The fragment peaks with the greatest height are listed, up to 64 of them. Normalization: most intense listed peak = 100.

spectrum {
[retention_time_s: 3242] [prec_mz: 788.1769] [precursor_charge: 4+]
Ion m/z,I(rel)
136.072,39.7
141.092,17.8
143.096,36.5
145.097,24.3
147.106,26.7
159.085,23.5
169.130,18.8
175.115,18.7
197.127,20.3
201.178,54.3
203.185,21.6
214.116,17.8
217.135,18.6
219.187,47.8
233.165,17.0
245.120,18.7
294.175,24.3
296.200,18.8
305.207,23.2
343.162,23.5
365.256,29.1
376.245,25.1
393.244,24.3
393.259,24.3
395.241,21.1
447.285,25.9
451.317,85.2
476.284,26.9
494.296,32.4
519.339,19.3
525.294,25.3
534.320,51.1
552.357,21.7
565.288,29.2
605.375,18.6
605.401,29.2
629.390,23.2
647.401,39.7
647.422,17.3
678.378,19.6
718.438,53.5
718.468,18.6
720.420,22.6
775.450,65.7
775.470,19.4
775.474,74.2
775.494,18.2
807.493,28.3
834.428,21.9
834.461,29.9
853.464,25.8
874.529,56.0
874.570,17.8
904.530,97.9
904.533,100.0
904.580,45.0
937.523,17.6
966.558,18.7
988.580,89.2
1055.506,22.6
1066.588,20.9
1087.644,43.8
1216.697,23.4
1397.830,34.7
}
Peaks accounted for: NVE internal at 343.162 | b1 at 376.245 | y5-H2O^2 at 395.241 | b2 at 447.285 | y1 at 451.317 | y7-H2O^2 at 494.296 | b3 at 534.320 | y2 at 552.357 | b4-H2O at 629.390 | b4 at 647.401 | b5 at 718.438 | b6 at 775.470 | y5 at 807.493 | b7 at 874.529 | y6 at 904.533 | b8 at 988.580 | b9 at 1087.644 | b10 at 1216.697 | y11 at 1397.830
Leading candidate: [iTRAQ8plex]-AASLAGVNVEFLEFPPVVTPPGTTK[iTRAQ8plex]
Estimated probability: 99%
Elemental formula: C132[13C]14H233N33[15N]2O41
Monoisotopic mass: 3148.7634 Da
Precursor mass error: -26.9 ppm
Matched intensity: 39%
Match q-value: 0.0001
Neutral mass: 3148.678 Da
Residues whose order the peaks leave open: F11-F14, P15-T19, P21-T23

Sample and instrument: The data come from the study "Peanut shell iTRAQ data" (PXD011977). The sample under study is from Arachis hypogaea. Conditions of this sample: run type: fraction series; material: shell; extract: high-pH reversed-phase peptide fraction; itraq channels: mixed treatment conditions. Enzymatic digestion was performed using trypsin. Recorded on TripleTOF 5600.